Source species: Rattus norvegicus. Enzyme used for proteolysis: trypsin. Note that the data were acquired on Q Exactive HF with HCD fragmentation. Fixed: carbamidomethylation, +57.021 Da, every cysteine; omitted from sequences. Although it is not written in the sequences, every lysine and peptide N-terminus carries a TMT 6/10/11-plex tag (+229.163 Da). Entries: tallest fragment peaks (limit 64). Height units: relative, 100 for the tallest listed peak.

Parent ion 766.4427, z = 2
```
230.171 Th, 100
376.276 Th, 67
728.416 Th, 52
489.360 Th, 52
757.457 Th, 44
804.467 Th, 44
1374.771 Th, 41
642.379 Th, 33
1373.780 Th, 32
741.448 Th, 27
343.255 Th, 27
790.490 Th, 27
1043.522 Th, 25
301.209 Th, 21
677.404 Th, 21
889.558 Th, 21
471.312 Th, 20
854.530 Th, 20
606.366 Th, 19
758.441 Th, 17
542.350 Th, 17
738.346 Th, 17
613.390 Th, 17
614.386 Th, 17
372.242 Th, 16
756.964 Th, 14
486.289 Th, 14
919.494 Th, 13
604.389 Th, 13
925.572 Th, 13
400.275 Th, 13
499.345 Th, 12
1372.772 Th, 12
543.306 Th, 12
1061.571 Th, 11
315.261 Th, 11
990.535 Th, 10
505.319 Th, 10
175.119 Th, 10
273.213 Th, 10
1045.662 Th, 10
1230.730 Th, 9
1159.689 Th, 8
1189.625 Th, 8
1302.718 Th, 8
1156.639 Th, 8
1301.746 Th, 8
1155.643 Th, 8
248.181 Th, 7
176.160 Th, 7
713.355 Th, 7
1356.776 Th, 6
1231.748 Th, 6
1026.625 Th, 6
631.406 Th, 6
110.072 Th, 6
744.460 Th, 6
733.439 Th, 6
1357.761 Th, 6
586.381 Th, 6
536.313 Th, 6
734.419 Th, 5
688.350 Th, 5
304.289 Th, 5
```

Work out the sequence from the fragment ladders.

The precursor appears at m/z 766.4427 with charge 2+; its neutral mass is 1530.871 Da.

y series | from C-terminus | start H2O + H+ (19.018):
y1 376.276: +357.258 = K(+229.16)
y2 489.360: +113.084 = L/I
y3 604.389: +115.029 = D
y5 804.467: +200.078 = perhaps A + E (order unknown)
y6 919.494: +115.027 = possibly D
y7 990.535: +71.041 = A
y8 1061.571: +71.036 = A
y9 1189.625: +128.054 = Q
MH+ minus the last y ion: 342.25 = L/I with the terminal +229.16

b series from the N-terminal end, starting value H+ (1.007):
b1 343.255: +342.248 = L/I with the terminal +229.16
b2 471.312: +128.057 = Q
b3 542.350: +71.038 = A
b4 613.390: +71.040 = A
b5 728.416: +115.026 = possibly D
b 1043.522: +315.106 = perhaps E + W (order unknown)
MH+ - H2O - last b ion: 470.35 = perhaps K(+229.16) + L/I (order unknown)

The steps fix LQAA[115.026][200.078]DLK, where a mass stands for residues that they leave open. Each L may be isoleucine.

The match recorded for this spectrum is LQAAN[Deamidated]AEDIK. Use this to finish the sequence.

The gap of 115.026 is N[Deamidated], calculated 115.027.
The gap of 200.078 is AE, calculated 200.080.
Total: 1530.866 Da calculated, 1530.871 Da from the precursor.

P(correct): 0.99
Peak identities:
ion	m/z
cleaved tag	230.171
a1	315.261
b1	343.255
y1	376.276
b2	471.312
y2	489.360
b3	542.350
y3-H2O	586.381
y3	604.389
b4	613.390
b5	728.416
y5	804.467
y6	919.494
y7	990.535
b8	1043.522
y8	1061.571
y9	1189.625